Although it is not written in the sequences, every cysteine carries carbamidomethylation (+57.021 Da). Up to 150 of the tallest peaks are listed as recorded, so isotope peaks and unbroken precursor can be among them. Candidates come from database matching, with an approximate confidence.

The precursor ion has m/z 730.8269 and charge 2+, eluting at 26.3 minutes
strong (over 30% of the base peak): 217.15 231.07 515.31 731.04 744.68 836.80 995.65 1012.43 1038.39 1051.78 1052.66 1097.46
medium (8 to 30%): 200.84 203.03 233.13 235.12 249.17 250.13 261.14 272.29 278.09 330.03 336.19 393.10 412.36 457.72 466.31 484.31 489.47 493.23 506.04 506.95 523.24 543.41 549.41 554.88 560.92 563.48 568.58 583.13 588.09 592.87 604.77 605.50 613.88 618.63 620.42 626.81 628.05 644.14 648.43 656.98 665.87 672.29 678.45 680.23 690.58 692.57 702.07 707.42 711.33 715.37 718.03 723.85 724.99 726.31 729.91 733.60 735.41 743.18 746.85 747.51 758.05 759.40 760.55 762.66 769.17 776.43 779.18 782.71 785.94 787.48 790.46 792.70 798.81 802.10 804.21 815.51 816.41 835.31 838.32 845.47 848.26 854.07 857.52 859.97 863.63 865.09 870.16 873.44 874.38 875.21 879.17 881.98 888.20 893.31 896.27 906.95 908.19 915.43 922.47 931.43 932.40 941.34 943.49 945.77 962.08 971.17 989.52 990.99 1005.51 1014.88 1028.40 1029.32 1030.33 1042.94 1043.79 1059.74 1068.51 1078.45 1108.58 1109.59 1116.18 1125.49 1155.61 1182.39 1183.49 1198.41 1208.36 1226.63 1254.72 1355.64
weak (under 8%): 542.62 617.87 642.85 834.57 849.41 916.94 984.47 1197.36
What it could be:
1) YNDWRYNITES - high
Calculated monoisotopic mass: 1459.6368 Da
Explained intensity: 11%
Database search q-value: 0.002
Protein match: NADH dehydrogenase [ubiquinone] 1 alpha subcomplex subunit 8 (ndua-8, Q9BL03)
Location: 173-183
Protein's organism: Caenorhabditis elegans
Precursor neutral mass: 1459.639 Da
Ions assigned: 235.12 is y(2); 336.19 is y(3); 726.31 is y(6); 1068.51 is y(8); 1183.49 is y(9); 278.09 is b(2); 393.10 is b(3); 735.41 is b(5); 1012.43 is b(7); 1125.49 is b(8); 1226.63 is b(9); 1355.64 is b(10); 261.14 is b(2)-NH3; 984.47 is a(7)

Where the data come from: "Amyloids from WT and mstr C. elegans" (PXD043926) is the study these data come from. Sample species: Caenorhabditis elegans. Recorded for this sample: strain: N2; genotype: wild type; material: whole worms; time: young adult; extract: amyloid enrichment (water-recovered, NaCl-precipitated insoluble fraction). Digestion enzyme: trypsin. Setup: Orbitrap Fusion Lumos, HCD. Fragment masses are of low resolution, good to about 0.5 m/z.